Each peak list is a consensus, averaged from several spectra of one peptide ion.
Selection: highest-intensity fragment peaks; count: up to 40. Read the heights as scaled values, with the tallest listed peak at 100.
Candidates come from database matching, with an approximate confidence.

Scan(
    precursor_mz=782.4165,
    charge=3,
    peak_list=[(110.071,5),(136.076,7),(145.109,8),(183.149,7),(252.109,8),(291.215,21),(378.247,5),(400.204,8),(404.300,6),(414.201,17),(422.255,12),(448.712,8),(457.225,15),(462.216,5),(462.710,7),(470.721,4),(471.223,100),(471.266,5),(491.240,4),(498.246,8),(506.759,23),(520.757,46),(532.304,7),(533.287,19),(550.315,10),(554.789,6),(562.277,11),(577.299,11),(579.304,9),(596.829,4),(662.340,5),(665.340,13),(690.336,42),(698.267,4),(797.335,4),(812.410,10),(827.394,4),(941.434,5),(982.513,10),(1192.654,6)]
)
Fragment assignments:
* 471.223 = b7²⁺
* 520.757 = b8²⁺
* 690.336 = b5
* 291.215 = y1
* 533.287 = y3-NH3
* 414.201 = b6²⁺
* 665.340 = y4
* 422.255 = y2
* 577.299 = b9²⁺
* 562.277 = b4
* 550.315 = y3
* 812.410 = y5
* 982.513 = y7
* 145.109 = whole tag
* 252.109 = internal HN
* 462.710 = b7-NH3²⁺
* 532.304 = y3-H2O
* 1192.654 = y9
* 110.071 = imm(H)
* 462.216 = b7-H2O²⁺
* 662.340 = a5
* 941.434 = b7
* 491.240 = b3
* 596.829 = y9²⁺
* 827.394 = b6
Call: [+144.1021]-VSC[+57.0215]AQHNVLPIGLFDQMK[+144.1021] [99%]
Mods: an iTRAQ 4-plex tag on the N-terminus, carbamidomethylation on C3 and an iTRAQ 4-plex tag on K18; Elemental formula: C98[13C]6H169N27[15N]2O28S2; Explained intensity: 77%

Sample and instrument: In terms of species, the sample is from Plasmodium falciparum. Fragmentation | HCD.